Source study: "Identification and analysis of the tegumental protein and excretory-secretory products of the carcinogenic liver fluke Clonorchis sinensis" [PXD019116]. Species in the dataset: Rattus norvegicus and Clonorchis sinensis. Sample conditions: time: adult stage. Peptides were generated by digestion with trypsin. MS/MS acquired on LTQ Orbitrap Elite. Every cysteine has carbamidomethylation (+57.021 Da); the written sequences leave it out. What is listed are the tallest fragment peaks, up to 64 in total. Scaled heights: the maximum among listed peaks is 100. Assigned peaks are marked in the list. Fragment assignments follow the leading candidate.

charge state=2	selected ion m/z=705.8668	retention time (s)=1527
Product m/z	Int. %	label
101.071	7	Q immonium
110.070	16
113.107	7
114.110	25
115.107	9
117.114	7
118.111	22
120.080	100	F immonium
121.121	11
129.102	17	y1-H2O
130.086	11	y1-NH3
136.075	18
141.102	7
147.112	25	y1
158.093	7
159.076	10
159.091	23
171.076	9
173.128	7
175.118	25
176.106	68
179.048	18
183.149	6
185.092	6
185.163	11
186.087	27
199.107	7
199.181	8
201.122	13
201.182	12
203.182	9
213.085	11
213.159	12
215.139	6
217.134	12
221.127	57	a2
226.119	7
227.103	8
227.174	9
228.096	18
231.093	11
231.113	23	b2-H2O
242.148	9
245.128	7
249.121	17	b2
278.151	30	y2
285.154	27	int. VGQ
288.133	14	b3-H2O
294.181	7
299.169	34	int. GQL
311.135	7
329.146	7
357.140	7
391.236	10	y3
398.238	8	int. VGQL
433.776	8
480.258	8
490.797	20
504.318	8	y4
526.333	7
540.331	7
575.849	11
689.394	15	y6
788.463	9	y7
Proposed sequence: FTGSTEVGQLIMK
Reliability: 99%
Could also be: none in contention
Mods: none
Chemical formula: C62H103N15O20S
Calculated mass: 1409.7225 Da
Precursor mass error: -2.4 ppm
Share of listed intensity explained: 41%
Backbone bonds with an ion: 7 of 12
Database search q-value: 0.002
Precursor neutral mass: 1409.719 Da
Residues the ladder does not order: F1-T2, G3-E6, G8-Q9